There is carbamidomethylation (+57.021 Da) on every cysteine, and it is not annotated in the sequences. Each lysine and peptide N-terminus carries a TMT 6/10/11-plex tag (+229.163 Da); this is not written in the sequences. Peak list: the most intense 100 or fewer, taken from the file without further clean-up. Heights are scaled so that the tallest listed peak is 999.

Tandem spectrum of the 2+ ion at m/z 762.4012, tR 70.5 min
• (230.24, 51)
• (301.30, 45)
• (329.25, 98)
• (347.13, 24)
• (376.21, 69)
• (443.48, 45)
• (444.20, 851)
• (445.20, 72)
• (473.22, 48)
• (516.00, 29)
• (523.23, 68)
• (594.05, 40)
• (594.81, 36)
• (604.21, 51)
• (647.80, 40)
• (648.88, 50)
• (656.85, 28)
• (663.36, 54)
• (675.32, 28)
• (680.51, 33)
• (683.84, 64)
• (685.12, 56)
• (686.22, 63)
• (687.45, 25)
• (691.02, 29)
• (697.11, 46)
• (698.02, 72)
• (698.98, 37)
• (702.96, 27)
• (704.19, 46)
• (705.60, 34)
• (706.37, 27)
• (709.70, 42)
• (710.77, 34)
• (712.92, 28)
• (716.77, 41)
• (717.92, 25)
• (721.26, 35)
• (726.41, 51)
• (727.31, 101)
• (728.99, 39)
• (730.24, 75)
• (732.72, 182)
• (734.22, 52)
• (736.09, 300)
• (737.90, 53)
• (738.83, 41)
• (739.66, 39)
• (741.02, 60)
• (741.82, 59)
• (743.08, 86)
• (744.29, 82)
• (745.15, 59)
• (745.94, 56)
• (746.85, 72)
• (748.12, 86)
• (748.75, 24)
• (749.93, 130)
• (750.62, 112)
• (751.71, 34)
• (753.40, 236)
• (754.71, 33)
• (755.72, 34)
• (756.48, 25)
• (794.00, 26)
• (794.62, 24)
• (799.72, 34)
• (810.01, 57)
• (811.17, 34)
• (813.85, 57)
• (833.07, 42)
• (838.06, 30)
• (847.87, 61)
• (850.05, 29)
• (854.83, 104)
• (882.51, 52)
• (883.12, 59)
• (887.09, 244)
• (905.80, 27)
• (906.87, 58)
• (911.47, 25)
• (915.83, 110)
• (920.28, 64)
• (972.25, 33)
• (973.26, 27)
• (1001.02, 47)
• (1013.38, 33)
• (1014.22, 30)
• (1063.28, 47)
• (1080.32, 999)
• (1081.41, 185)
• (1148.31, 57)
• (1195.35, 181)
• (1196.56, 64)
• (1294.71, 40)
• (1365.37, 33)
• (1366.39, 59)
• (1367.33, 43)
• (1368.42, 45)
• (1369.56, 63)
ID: VN[Deamidated]CSFYFK - very strong
Monoisotopic mass: 1522.7896 Da; Precursor mass error: -1.1 ppm; Matched intensity: 38%; Bonds covered: 6 of 7; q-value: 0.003; Order not fixed by the main ion series: S4-F5
Peak assignments:
b1 329.25
y1 376.21
b2 444.20
b2 M+1 445.20
y2 523.23
b3 604.21
y3 686.22
parent-H2O++ 753.40
y6 1080.32
y6 M+1 1081.41
b7 1148.31
y7 1195.35

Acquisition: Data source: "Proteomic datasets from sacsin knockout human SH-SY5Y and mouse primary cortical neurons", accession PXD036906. The sample was prepared from Mus musculus. Protease: trypsin. MS/MS fragmentation: CID. MS2 resolution: low (0.5 m/z tolerance).